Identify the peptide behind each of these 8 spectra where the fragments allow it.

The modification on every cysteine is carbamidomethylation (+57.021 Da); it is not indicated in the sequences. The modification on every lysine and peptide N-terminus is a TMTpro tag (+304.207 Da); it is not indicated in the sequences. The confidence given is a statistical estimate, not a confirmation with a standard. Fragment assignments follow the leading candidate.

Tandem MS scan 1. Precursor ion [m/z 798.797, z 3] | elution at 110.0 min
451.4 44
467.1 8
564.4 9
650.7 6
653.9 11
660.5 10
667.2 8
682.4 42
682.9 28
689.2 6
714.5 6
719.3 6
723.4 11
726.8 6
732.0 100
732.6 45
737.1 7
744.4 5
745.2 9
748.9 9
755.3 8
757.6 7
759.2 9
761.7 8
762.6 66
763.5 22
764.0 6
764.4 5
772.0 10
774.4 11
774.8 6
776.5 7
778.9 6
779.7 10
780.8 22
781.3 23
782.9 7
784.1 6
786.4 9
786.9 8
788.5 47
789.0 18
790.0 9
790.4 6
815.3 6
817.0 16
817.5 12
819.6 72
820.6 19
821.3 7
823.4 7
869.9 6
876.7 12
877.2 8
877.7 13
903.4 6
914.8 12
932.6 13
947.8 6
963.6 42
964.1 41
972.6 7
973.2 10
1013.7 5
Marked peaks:
y1 +K: 451.4
y2 +I: 564.4
y4 +PT: 762.6
y5 +G: 819.6
y6 +L: 932.6
b3 +EII: 660.5
b5 +SE: 876.7
b9²⁺: 653.9
b10²⁺ +G: 682.4
b11²⁺ +V: 732.0
b12²⁺ +L: 788.5
b13²⁺ +G: 817.0
b12-H2O²⁺: 779.7
b16-H2O²⁺: 963.6
y4 iso1: 763.5
y5 iso1: 820.6
Candidate: EIISEMGELGVLGPTIK (90%)

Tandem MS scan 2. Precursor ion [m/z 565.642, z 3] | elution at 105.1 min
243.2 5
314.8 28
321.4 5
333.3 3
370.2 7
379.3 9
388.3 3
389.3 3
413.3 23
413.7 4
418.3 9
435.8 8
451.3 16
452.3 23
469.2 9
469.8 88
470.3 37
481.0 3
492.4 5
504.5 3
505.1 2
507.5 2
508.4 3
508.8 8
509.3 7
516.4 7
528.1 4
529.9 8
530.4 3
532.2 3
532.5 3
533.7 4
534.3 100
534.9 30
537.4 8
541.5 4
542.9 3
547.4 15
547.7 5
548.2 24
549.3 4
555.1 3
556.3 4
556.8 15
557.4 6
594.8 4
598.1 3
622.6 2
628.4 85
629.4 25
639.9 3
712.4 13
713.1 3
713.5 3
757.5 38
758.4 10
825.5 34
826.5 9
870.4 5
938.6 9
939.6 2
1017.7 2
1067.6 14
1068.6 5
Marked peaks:
y3 +NER: 418.3
y5 +PL: 628.4
y5²⁺: 314.8
y6 +E: 757.5
y6²⁺: 379.3
y7²⁺ +L: 435.8
y8²⁺ +L: 492.4
y9²⁺ +E: 556.8
y10²⁺ +M: 622.6
b1 +F: 452.3
b3 +ME: 712.4
b4 +L: 825.5
b4²⁺: 413.3
b5 +L: 938.6
b5²⁺: 469.8
b6 +E: 1067.6
b6²⁺: 534.3
y5 iso1: 629.4
y6 iso1: 758.4
b4 iso1: 826.5
b5 iso1: 939.6
b6 iso1: 1068.6
Candidate: FMELLEPLNER (99%)

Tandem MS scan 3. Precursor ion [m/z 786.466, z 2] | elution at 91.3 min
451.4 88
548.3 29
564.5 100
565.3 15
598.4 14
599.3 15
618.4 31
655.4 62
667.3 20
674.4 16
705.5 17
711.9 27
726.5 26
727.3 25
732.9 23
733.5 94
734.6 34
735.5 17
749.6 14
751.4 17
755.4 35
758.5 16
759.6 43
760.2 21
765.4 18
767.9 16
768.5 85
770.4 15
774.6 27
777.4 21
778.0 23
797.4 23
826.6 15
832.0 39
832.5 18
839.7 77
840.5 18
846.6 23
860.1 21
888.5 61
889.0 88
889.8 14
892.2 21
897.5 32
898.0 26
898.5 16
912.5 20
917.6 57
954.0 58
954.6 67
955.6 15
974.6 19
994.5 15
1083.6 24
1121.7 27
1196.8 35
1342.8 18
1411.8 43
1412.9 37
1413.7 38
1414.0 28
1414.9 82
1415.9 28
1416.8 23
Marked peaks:
y1 +K: 451.4
y2 +F: 598.4
y3 +G: 655.4
y4 +A: 726.5
y5 +L: 839.7
y6 +D: 954.6
y7 +E: 1083.6
y8 +L: 1196.8
b3 +ALE: 618.4
b4 +D: 733.5
b5 +L: 846.6
b6 +A: 917.6
b7 +G: 974.6
b8 +F: 1121.7
a4: 705.5
b4 iso1: 734.6
y5 iso1: 840.5
y6 iso1: 955.6
Candidate: ALEDLAGFK (50%) or AIEDLAGFK (50%)
I/L variants: identical fragment masses.

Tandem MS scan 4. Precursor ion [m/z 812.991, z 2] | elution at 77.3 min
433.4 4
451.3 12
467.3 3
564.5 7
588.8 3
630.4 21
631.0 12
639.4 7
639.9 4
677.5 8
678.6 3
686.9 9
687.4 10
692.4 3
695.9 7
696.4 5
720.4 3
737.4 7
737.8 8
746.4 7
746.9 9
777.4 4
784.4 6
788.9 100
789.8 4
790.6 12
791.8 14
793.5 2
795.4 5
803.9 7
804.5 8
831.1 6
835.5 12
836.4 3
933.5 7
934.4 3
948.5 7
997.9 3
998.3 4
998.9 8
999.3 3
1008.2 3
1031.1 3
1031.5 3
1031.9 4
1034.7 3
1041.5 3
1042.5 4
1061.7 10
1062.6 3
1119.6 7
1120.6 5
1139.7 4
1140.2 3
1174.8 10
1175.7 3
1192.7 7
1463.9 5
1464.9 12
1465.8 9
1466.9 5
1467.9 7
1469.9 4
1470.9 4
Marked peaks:
y1 +K: 451.3
y2 +L: 564.5
y3 +L: 677.5
y4 +I: 790.6
y6 +ED: 1034.7
y8 +SA: 1192.7
b4: 720.4
b5 +D: 835.5
b6 +I: 948.5
b7 +L: 1061.7
b8 or y8-H2O: 1174.8
y3 iso1: 678.6
b5 iso1: 836.4
b7 iso1: 1062.6
Candidate: QSAEDILLK (99%)

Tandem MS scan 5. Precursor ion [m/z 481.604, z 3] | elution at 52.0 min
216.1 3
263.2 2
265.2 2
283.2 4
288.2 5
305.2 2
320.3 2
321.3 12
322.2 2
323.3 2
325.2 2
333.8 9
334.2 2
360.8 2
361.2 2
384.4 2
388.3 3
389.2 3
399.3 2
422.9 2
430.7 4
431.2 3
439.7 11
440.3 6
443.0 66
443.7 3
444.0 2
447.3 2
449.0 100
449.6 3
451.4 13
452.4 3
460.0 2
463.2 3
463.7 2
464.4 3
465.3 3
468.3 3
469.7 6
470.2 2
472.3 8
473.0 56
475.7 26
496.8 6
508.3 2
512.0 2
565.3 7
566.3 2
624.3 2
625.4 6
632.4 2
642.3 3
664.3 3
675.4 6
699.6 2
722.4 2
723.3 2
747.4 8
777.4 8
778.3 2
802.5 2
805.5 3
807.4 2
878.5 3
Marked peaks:
y1 +K: 451.4
y2 +N: 565.3
y3²⁺ +T: 333.8
b3 +DED: 664.3
b4 +L: 777.4
b5 +T: 878.5
b5²⁺: 439.7
precursor-H2O³⁺: 475.7
y1 iso1: 452.4
y2 iso1: 566.3
b4 iso1: 778.3
Candidate: DEDLTNK (90%)

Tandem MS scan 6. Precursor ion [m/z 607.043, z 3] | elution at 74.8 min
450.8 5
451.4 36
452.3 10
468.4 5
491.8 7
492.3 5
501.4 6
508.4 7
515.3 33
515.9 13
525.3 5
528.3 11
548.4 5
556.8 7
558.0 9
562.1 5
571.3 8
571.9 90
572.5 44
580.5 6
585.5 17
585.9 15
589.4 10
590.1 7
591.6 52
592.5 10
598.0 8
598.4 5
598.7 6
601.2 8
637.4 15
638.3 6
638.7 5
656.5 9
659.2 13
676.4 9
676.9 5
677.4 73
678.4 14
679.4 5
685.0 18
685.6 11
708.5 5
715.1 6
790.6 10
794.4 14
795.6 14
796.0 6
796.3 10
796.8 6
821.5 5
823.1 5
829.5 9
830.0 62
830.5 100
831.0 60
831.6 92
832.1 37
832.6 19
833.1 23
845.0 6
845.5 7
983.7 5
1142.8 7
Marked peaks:
y1 +K: 451.4
y2 +E: 580.5
y3 +P: 677.4
y4 +L: 790.6
b1 +Y: 468.4
b3²⁺ +KE: 515.3
b4 +L: 1142.8
b4²⁺: 571.9
b6²⁺ +PE: 685.0
precursor-H2O³⁺: 601.2
y1 iso1: 452.3
y3 iso1: 678.4
Candidate: YKELPEK (99%)

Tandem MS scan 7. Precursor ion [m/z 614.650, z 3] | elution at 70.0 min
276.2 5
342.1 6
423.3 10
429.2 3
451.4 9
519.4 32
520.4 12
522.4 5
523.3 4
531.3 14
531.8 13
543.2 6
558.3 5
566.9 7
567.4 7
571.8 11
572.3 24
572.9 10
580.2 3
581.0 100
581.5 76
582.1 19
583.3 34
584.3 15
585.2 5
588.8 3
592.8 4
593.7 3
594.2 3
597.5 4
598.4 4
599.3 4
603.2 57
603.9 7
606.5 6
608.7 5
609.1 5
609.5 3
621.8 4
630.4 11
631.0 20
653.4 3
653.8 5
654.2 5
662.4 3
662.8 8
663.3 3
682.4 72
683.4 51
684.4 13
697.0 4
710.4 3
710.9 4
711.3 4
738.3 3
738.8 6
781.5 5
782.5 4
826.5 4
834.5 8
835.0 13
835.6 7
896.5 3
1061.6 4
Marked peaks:
y2 +TR: 276.2
y3 +F: 423.3
y4 +C: 583.3
y5 +V: 682.4
y6 +V: 781.5
y11²⁺: 662.4
b2 +TI: 519.4
b7: 1061.6
b7²⁺: 531.3
b8²⁺ +V: 581.0
b9²⁺ +V: 630.4
b12²⁺ +CFT: 834.5
b8-H2O²⁺: 571.8
b2 iso1: 520.4
y4 iso1: 584.3
Candidate: TIPTDDNVVCFTR (99%)

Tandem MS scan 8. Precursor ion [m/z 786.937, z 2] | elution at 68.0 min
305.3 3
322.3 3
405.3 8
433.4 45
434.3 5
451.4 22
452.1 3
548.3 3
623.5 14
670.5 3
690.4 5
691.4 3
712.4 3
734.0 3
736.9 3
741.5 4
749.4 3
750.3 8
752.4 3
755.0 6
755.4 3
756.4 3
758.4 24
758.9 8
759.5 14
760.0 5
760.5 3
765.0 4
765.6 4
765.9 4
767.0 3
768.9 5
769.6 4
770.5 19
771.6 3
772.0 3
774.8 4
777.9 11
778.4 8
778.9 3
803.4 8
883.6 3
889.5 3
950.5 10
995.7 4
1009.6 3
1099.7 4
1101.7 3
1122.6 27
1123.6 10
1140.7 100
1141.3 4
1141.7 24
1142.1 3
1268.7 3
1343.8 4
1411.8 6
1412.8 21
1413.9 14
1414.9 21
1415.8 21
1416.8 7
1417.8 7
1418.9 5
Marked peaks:
y1 +K: 451.4
y3 +GD: 623.5
y4 +F: 770.5
y5 +I: 883.6
y7 +PC: 1140.7
b1 +Q: 433.4
b3 +PC: 690.4
b4 +I: 803.4
b5 +F: 950.5
b7 +GD: 1122.6
y4-H2O: 752.4
a1: 405.3
precursor-H2O²⁺: 777.9
b3 iso1: 691.4
y4 iso1: 771.6
b7 iso1: 1123.6
Candidate: QPCIFGDK (99%)

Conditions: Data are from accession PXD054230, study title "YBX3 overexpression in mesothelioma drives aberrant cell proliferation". The sample analysed here came from Homo sapiens. The study examines changes in RNA-binding proteins in malignant pleural mesothelioma using orthogonal organic phase separation (OOPS). Interfaces (RNA-bound proteins) and inputs (total proteome) of three patient-derived mesothelioma cell lines and healthy primary control cells grown under standard conditions were TMT-multiplexed and analysed, with each deposited result covering all cell lines. Sample details: material: cultured cells; extract: OOPS interface (RNA-bound proteins); mixed conditions: mesothelioma patient-derived cell lines 7T, 8T, 13T and healthy primary control cells. The digestion used trypsin. MS instrument: Orbitrap Fusion Lumos | fragmentation: CID. Fragment tolerance: 0.5 m/z.